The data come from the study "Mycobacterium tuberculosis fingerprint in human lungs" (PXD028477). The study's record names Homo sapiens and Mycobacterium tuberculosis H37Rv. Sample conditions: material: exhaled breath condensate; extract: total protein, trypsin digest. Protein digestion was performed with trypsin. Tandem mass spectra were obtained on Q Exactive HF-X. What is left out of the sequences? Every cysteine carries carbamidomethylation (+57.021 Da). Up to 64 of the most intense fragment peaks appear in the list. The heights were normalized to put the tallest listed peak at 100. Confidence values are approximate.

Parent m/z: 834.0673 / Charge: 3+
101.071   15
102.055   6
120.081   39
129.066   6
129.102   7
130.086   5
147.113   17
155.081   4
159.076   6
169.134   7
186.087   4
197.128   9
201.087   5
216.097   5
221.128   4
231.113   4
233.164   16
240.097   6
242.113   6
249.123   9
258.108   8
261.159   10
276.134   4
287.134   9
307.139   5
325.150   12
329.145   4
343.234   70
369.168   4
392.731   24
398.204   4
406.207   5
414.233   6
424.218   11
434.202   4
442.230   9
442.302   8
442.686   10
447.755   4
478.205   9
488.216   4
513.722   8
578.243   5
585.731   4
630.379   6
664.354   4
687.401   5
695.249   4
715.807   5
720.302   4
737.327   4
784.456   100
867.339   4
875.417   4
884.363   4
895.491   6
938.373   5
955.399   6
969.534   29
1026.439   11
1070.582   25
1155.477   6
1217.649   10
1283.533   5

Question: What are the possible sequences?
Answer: FLSQNM[Oxidation]M[Oxidation]AAEQFTGQPGSTVPVK, 99%

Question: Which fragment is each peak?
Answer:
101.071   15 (imm. Q)
102.055   6 (imm. E)
120.081   39 (imm. F)
129.066   6 (none)
129.102   7 (y1-H2O)
130.086   5 (y1-NH3)
147.113   17 (y1)
155.081   4 (internal-PG)
159.076   6 (internal-TG)
169.134   7 (internal-VP-CO)
186.087   4 (internal-GQ)
197.128   9 (internal-VP)
201.087   5 (internal-AE)
216.097   5 (internal-SQ)
221.128   4 (internal-FT-CO)
231.113   4 (internal-FT-H2O)
233.164   16 (a2)
240.097   6 (internal-EQ-H2O)
242.113   6 (internal-PGS)
249.123   9 (internal-FT)
258.108   8 (internal-EQ)
261.159   10 (b2)
276.134   4 (internal-QF)
287.134   9 (internal-TGQ)
307.139   5 (none)
325.150   12 (none)
329.145   4 (internal-AEQ)
343.234   70 (y3)
369.168   4 (none)
392.731   24 (y8++)
398.204   4 (none)
406.207   5 (none)
414.233   6 (none)
424.218   11 (none)
434.202   4 (internal-QFTG)
442.230   9 (internal-PGSTV)
442.302   8 (y4)
442.686   10 (none)
447.755   4 (y9-H2O++)
478.205   9 (none)
488.216   4 (none)
513.722   8 (none)
578.243   5 (none)
585.731   4 (none)
630.379   6 (y6)
664.354   4 (y13-H2O++)
687.401   5 (y7)
695.249   4 (none)
715.807   5 (none)
720.302   4 (b6-NH3)
737.327   4 (b6)
784.456   100 (y8)
867.339   4 (b7-NH3)
875.417   4 (none)
884.363   4 (b7)
895.491   6 (y9-NH3)
938.373   5 (b8-NH3)
955.399   6 (b8)
969.534   29 (y10)
1026.439   11 (b9)
1070.582   25 (y11)
1155.477   6 (b10)
1217.649   10 (y12)
1283.533   5 (b11)